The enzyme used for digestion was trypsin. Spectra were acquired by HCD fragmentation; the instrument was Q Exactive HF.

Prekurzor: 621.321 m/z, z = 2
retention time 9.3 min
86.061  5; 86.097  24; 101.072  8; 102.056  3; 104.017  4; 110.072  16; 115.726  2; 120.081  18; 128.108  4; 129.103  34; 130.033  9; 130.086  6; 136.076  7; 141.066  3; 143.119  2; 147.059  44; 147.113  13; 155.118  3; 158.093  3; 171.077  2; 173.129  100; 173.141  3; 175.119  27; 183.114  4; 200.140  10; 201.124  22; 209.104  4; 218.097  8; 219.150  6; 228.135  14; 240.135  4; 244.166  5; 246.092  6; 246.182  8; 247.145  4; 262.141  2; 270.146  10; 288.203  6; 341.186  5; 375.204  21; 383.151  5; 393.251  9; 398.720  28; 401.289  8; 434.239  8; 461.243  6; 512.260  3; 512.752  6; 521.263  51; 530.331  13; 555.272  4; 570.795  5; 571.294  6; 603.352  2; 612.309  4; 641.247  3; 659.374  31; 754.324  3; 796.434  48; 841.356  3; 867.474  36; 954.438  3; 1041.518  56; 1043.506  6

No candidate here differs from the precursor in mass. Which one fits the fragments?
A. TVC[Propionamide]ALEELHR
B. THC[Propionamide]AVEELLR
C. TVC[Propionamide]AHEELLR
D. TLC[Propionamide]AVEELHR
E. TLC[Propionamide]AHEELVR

TVC[Propionamide]AHEELLR, option C. How many b and y ions does each candidate match? 9 for A, 8 for B, 15 for C, 2 for D and 2 for E.

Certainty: 99%
Labelled peaks: 173.129 a2; 1041.518 y8; 521.263 y8 2+; 796.434 y6; 867.474 y7; 659.374 y5; 398.720 y6 2+; 175.119 y1; 86.097 L/I immonium; 201.124 b2; 110.072 H immonium; 530.331 y4; 401.289 y3; 218.097 int(C[Propionamide]A-CO); 434.239 y7 2+; 246.092 int(C[Propionamide]A); 571.294 y9 2+ 13C; 512.752 y8-NH3 2+; 288.203 y2; 383.151 int(C[Propionamide]AH); 570.795 y9 2+; 209.104 int(AH); 183.114 b2-H2O; 158.093 y1-NH3; 102.056 E immonium; 841.356 b7; 512.260 y8-H2O 2+; 954.438 b8